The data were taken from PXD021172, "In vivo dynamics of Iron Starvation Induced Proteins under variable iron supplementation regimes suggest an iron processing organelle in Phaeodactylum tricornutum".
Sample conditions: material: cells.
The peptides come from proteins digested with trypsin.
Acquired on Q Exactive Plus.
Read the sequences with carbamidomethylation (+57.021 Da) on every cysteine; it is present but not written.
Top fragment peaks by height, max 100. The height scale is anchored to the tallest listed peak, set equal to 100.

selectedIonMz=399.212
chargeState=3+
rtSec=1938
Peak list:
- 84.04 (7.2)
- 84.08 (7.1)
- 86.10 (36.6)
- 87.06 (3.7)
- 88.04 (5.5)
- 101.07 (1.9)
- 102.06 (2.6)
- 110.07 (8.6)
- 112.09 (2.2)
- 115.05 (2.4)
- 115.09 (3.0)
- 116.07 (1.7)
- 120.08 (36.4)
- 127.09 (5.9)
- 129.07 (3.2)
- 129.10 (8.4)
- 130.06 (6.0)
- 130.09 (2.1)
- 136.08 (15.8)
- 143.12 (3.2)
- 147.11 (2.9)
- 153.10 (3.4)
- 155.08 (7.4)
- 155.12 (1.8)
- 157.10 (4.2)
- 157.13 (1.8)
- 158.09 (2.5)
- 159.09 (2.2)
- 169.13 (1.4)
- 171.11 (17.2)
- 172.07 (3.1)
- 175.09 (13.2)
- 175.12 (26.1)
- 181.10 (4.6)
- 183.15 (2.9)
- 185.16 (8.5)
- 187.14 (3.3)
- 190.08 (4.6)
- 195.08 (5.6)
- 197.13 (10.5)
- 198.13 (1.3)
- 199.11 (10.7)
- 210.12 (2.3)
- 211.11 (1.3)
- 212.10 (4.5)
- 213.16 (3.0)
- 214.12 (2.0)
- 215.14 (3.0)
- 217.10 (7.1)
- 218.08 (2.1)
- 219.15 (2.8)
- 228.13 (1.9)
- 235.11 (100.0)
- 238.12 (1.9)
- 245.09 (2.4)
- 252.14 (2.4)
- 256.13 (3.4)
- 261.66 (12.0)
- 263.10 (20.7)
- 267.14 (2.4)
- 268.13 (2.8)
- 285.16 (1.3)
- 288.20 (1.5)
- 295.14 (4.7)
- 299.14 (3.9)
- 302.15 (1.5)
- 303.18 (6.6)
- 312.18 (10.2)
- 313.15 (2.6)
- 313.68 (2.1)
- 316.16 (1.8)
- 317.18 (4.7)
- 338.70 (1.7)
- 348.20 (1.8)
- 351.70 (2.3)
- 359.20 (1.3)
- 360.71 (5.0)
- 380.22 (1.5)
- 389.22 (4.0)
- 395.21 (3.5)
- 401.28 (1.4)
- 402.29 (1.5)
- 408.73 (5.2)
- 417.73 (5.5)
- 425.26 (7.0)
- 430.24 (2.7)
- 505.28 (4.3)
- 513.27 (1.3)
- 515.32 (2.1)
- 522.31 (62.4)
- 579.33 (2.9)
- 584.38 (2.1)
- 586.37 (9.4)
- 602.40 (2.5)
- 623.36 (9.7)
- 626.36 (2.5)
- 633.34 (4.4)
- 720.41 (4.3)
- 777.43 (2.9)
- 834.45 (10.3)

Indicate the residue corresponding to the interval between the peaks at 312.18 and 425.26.
Taking the difference yields 113.08, in agreement with leucine or isoleucine (L/I), residue mass 113.08.

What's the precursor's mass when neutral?
Applying (m/z − 1.00728) × 3 yields 1194.614 Da.

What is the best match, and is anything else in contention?
DFVGGPTPLHR
Probability: 99%

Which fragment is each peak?
imm L/I = 86.10; int GG-CO = 87.06; a1 = 88.04; imm H = 110.07; imm R-NH3 = 112.09; int GG = 115.05; imm F = 120.08; int GP-CO = 127.09; int VG-CO = 129.10; int GP = 155.08; int VG = 157.10; y1-NH3 = 158.09; int PT-CO = 171.11; y1 = 175.12; int PT-H2O = 181.10; int PT = 199.11; int GGP = 212.10; int VGG = 214.12; a2 = 235.11; int GPT-H2O = 238.12; b2-H2O = 245.09; int GPT = 256.13; y4++ = 261.66; b2 = 263.10; y5-H2O++ = 303.18; y2 = 312.18; int GGPT = 313.15; int PLH = 348.20; y6-H2O++ = 351.70; y6++ = 360.71; y7-H2O++ = 380.22; y7++ = 389.22; y8-H2O++ = 408.73; y8++ = 417.73; y3 = 425.26; y4-NH3 = 505.28; y4 = 522.31; y5 = 623.36; y6 = 720.41; y7 = 777.43; y8 = 834.45

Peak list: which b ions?
b2.

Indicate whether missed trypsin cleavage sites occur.
Zero.

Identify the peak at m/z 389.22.
The peak at m/z 389.22 is the ion y7++, which here means the last 7 residues (GPTPLHR), charge 2+.

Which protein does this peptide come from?
tryptophan synthase (PTTT1_LOCUS4476, A0A8J9X0N1), residues 62 to 72.